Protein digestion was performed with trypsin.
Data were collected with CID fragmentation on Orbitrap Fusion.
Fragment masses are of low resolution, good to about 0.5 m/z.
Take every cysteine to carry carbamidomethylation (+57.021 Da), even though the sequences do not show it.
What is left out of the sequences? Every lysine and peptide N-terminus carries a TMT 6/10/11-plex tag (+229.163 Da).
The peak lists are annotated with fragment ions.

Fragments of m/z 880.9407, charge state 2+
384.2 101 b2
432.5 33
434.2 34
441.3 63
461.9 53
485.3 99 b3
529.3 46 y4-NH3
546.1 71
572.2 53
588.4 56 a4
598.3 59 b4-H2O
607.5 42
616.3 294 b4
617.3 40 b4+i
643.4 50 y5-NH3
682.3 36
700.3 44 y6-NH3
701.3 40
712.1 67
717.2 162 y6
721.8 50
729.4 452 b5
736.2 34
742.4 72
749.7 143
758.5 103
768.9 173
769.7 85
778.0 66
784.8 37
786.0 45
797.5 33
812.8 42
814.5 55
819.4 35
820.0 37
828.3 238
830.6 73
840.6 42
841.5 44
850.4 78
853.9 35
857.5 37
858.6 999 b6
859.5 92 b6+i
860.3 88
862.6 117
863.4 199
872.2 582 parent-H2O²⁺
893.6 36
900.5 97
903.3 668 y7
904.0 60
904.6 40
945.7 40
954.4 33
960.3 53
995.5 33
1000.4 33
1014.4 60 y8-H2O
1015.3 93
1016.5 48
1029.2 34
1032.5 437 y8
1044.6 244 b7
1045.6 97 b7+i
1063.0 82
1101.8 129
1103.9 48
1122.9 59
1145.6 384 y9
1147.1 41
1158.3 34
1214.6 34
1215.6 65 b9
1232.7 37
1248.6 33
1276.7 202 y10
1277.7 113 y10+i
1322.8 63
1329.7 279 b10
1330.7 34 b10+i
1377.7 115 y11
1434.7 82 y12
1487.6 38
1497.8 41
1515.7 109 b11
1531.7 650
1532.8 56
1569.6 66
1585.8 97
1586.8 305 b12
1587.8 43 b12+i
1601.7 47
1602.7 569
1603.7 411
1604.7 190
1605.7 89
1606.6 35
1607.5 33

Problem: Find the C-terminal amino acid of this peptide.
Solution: R = arginine.

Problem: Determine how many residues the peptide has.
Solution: Number of residues: 13.

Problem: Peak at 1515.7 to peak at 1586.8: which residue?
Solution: Difference 71.1, in line with alanine (A) (residue mass 71.0).

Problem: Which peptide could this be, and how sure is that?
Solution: PGTMIEWGNNWAR - near certain, 99%

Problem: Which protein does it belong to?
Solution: Protein NipSnap homolog 1 (NIPSNAP1, Q9BPW8), residues 194 to 206.

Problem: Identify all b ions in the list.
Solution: b2, b3, b4, b5, b6, b7, b9, b10, b11 and b12.

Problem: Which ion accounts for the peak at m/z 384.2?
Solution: m/z 384.2: b2, the first 2 residues (PG), charge 1+.